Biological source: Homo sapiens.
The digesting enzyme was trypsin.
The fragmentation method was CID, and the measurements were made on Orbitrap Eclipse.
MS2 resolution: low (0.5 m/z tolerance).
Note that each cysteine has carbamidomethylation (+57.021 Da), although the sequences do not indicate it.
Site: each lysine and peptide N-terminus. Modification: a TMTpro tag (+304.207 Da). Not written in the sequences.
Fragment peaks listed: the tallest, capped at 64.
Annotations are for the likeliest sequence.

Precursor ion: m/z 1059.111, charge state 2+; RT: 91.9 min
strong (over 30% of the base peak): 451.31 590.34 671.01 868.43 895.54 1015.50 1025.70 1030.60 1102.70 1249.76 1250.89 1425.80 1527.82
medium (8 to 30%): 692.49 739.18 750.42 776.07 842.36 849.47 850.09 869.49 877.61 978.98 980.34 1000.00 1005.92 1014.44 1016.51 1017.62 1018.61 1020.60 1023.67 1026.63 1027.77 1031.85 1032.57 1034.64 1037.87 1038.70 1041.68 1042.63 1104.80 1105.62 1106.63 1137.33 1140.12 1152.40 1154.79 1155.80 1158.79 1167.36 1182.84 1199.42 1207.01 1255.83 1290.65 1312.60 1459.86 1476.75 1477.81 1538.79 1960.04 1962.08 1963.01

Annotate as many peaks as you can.
451.31 is y1 +K | 692.49 is y3 +LQ | 1102.70 is y7 | 1249.76 is y8 +F | 1527.82 is y10 +YD | 590.34 is b3 +GID | 868.43 is b5 +YD | 1015.50 is b6 +F | 1312.60 is b9 +PSL | 1425.80 is b10 +I | 1538.79 is b11 +L | 869.49 is b5 isotope | 1016.51 is b6 isotope | 1250.89 is y8 isotope

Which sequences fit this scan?
GIDYDFPSLILQK, probability 99%